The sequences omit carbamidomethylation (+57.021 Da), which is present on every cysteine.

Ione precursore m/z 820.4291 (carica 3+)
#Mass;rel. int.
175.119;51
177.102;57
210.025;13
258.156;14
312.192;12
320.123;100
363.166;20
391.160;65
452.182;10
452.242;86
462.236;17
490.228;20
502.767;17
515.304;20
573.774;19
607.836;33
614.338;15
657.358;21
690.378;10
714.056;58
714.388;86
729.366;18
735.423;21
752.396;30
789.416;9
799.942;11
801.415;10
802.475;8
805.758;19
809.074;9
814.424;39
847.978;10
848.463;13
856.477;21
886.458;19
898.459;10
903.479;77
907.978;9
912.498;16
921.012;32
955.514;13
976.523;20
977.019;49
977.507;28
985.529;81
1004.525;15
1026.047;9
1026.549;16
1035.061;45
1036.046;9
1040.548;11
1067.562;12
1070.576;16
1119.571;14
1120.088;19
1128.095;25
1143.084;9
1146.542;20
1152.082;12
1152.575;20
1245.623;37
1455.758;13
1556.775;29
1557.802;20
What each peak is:
175.119: y1
177.102: a2
258.156: y4++
312.192: PLT internal
320.123: b3
363.166: a4
391.160: b4
452.242: y8++
462.236: a5
490.228: b5
502.767: y9++
515.304: y4
573.774: b10++
607.836: y11++
714.056: y19+++
714.388: y19+++ iso1
735.423: y13++
752.396: y20+++
799.942: y14++
801.415: y21+++
814.424: precursor-H2O+++
847.978: y15-NH3++
856.477: y15++
886.458: y8-NH3
903.479: y8
912.498: y16-NH3++
921.012: y16++
976.523: y17-H2O++
977.019: y17-NH3++
985.529: y17++
1004.525: y9
1026.047: y18-H2O++
1026.549: y18-NH3++
1035.061: y18++
1070.576: y19++
1119.571: y20-NH3++
1128.095: y20++
1143.084: b21++
1146.542: b10
1245.623: b11
1455.758: b13
1556.775: b14
Candidate: GFDAVEEIERVPLTPSGFPSRR, 0.99
Modifications: none
Chemical formula: C109H171N31O34
Theoretical neutral mass: 2458.2605 Da
Share of listed intensity explained: 81%
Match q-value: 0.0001
Measured neutral mass: 2458.265 Da

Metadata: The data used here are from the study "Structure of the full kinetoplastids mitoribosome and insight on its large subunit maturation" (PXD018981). Species listed for the study: Leishmania tarentolae and Trypanosoma cruzi cruzi. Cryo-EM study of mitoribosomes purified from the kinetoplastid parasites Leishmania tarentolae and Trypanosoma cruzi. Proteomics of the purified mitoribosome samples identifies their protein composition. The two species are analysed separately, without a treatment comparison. The proteins underwent trypsin digestion. Instrument for these spectra: Q Exactive.